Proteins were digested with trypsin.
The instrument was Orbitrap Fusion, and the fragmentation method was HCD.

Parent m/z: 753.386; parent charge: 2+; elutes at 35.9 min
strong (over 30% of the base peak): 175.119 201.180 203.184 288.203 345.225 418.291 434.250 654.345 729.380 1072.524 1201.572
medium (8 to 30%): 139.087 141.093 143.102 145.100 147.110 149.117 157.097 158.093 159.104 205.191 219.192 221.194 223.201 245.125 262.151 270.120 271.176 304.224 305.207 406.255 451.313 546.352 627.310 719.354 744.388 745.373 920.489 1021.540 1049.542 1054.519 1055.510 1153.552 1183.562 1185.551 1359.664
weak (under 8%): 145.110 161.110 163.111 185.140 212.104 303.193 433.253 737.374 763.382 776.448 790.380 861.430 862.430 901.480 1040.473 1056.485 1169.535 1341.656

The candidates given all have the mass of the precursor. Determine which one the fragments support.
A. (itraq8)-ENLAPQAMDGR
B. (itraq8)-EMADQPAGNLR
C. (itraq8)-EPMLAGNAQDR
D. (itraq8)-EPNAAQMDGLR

(itraq8)-EPNAAQMDGLR, option D. Totals of matched b and y ions: 3 for A, 4 for B, 3 for C and 8 for D.

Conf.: 0.99
Peak identities: 175.119 y1 +R, 288.203 y2 +L, 345.225 y3 +G, 719.354 y6 +QMD, 790.380 y7 +A, 861.430 y8 +A, 1072.524 y10 +PN, 434.250 b1 +(itraq8)-E, 158.093 y1-NH3, 271.176 y2-NH3, 1054.519 y10-H2O, 1055.510 y10-NH3, 406.255 a1, 744.388 parent-H2O++, 862.430 y8 13C